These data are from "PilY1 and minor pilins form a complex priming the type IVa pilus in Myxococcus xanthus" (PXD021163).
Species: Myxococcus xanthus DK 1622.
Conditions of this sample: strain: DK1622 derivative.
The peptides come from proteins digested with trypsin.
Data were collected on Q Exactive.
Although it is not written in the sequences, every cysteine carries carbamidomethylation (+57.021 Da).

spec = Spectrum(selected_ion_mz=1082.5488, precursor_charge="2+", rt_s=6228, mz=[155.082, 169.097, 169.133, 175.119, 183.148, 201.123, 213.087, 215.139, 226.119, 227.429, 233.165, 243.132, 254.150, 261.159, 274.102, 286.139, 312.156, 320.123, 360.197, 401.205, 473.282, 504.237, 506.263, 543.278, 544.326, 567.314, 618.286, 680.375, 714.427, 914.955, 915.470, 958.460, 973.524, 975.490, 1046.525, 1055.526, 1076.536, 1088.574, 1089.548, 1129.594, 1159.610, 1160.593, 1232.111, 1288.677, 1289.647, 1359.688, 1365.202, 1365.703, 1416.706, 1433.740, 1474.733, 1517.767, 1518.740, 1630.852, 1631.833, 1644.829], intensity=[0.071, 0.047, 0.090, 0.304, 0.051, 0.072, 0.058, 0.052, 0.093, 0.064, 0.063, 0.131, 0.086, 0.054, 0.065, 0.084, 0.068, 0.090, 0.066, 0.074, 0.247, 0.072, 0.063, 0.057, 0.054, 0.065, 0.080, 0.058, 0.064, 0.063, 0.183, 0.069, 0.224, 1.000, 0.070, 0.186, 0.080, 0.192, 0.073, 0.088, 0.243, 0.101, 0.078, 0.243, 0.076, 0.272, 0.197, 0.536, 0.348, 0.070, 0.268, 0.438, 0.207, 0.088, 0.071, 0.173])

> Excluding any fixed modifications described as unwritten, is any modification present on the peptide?
No modification to report.

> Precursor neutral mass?
That works out to 2163.083 Da: (m/z − 1.00728) × 2.

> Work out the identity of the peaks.
ion	m/z
y1 +R	175.119
y4 +AEE	504.237
y5 +N	618.286
y8 +PFL	975.490
y9 +I	1088.574
y10 +A	1159.610
y11 +E	1288.677
y12 +A	1359.688
y13 +G	1416.706
y14 +T	1517.767
y15 +L	1630.852
b2 +FL	261.159
b11	1076.536
b14 +IPF	1433.740
y8-NH3	958.460
a2	233.165
int LS	201.123
int LT	215.139
int SDA	274.102
int DALT	401.205

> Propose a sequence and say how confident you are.
FLSDALTGAEAIPFLNAEER (99%)
Looks chimeric with: DGFVTGIDTEGVGMAAVALGAGR/2 at m/z 1082.55, with b3 320.123, y4 360.197, y5 473.282, y8 714.427, y11 973.524, y16 1474.733, y18 1644.829